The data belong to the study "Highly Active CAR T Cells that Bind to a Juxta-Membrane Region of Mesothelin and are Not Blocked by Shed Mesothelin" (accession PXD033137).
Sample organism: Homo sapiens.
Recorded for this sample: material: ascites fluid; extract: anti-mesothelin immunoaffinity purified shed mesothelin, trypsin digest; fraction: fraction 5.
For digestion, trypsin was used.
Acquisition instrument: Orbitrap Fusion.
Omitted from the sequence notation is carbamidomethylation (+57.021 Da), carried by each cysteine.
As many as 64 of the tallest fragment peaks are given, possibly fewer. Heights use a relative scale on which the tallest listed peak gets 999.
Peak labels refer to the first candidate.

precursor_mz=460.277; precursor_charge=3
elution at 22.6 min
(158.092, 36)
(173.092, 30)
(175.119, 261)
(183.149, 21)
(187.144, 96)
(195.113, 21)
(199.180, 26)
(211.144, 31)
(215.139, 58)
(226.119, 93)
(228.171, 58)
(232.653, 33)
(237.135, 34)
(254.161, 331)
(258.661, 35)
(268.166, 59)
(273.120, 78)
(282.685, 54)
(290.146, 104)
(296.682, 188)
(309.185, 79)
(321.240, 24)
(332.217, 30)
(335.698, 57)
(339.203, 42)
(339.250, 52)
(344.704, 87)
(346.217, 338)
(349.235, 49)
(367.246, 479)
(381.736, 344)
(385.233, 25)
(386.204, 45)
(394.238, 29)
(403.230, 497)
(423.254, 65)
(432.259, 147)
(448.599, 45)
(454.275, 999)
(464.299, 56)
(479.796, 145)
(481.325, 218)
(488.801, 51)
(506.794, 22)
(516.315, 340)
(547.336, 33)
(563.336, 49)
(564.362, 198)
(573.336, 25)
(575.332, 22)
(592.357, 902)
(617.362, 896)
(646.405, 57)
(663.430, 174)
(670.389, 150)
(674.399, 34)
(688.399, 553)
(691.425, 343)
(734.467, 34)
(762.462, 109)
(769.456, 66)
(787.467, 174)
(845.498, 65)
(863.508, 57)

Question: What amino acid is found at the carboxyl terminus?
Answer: Arginine (R).

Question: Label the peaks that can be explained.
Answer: {"y1-NH3": 158.092, "AT internal": 173.092, "y1": 175.119, "PL-CO internal": 183.149, "TL-CO internal": 187.144, "PL internal": 211.144, "TL internal": 215.139, "PQ internal": 226.119, "b4++": 232.653, "b2-NH3": 237.135, "b2": 254.161, "y4++": 258.661, "y2-NH3": 273.120, "y2": 290.146, "b5++": 296.682, "y5++": 309.185, "y6-H2O++": 335.698, "LPQ internal": 339.203, "a3": 339.250, "y6++": 344.704, "b6++": 346.217, "b3-H2O": 349.235, "b3": 367.246, "b7++": 381.736, "y7-H2O++": 385.233, "y3-NH3": 386.204, "y7++": 394.238, "y3": 403.230, "b8-H2O++": 423.254, "b8++": 432.259, "precursor-H2O+++": 454.275, "b4": 464.299, "b9-H2O++": 479.796, "b9++": 488.801, "y9++": 506.794, "y4": 516.315, "y10++": 563.336, "a5": 564.362, "b5-NH3": 575.332, "b5": 592.357, "y5": 617.362, "a6": 663.430, "y6-H2O": 670.389, "b6-NH3": 674.399, "y6": 688.399, "b6": 691.425, "a7": 734.467, "b7": 762.462, "y7-H2O": 769.456, "y7": 787.467, "b8-H2O": 845.498, "b8": 863.508}

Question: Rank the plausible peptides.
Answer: RPLPQVATLIDR, 0.99

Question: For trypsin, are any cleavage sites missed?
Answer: No site was missed.

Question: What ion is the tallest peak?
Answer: m/z 454.275 is due to precursor-H2O+++, that is, the whole peptide after loss of water.

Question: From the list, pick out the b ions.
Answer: b2, b3, b4, b5, b6, b7, b8 and b9.

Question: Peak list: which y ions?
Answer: y1, y2, y3, y4, y5, y6, y7, y9 and y10.